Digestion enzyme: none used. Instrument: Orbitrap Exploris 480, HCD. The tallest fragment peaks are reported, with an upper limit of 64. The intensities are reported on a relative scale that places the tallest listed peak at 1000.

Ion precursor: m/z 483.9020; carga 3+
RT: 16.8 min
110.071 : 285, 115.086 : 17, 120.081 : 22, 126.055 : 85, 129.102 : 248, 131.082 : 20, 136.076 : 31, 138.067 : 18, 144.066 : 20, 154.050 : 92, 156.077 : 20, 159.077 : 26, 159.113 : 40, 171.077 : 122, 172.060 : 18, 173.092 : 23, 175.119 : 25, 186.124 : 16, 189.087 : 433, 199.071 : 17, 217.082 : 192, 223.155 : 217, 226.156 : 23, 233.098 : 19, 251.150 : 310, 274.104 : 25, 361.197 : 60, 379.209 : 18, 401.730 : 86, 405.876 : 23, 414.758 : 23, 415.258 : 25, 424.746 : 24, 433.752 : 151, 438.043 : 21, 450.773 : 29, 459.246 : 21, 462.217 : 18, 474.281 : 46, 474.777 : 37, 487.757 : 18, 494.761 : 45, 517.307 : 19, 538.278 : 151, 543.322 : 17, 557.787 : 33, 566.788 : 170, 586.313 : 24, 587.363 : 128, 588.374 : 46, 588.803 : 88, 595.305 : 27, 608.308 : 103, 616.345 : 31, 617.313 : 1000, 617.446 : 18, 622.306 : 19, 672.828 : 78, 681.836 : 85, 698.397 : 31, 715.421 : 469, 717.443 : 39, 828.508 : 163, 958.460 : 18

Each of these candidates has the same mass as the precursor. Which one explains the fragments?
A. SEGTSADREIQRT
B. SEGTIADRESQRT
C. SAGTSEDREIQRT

SEGTSADREIQRT, choice A. b and y ions matched in the spectrum: 10 for A, 6 for B and 5 for C.

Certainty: confident
Marked peaks: {"617.313": "y11 2+", "189.087": "a2", "217.082": "b2", "538.278": "y9 2+", "608.308": "y11-H2O 2+", "588.803": "y10 2+", "401.730": "y6 2+", "681.836": "y12 2+", "672.828": "y12-H2O 2+", "494.761": "y8 2+", "159.077": "int GT", "274.104": "b3", "459.246": "y7 2+", "131.082": "int GT-CO", "517.307": "y4", "199.071": "b2-H2O"}